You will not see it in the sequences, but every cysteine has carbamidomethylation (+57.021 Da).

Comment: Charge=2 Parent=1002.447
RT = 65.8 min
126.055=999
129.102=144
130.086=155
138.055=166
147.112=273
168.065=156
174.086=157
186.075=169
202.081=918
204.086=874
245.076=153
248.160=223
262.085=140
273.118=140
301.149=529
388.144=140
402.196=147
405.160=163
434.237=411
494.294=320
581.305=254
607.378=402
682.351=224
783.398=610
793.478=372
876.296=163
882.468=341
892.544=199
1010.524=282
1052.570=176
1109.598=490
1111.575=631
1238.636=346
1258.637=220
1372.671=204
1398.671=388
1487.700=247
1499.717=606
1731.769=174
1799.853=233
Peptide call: NSADEDNFTQVTTFWTK (fairly high, 90%)
Modifications: none
Intensity explained: 47%
Backbone bonds with an ion: 15 of 16
Neutral mass: 2002.879 Da
Specificity: one end was not made by the enzyme
Marked peaks: 202.081 -> b2 | 1111.575 -> y9 | 783.398 -> y6 | 434.237 -> y3 | 882.468 -> y7 | 1010.524 -> y8 | 147.112 -> y1 | 581.305 -> y4 | 1487.700 -> y12 | 682.351 -> y5 | 248.160 -> y2 | 1258.637 -> y10 | 1372.671 -> y11 | 1731.769 -> y14 | 876.296 -> b8-NH3 | 174.086 -> a2 | 130.086 -> y1-NH3 | 245.076 -> int(DE) | 129.102 -> y1-H2O | 273.118 -> b3 | 388.144 -> b4

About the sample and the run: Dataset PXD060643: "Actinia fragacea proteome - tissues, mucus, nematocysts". The material is from Actinia fragacea. The sample: extract: SDT buffer protein extract, trypsin digest. The peptides result from digestion with trypsin. What were the spectra measured on? Q Exactive HF.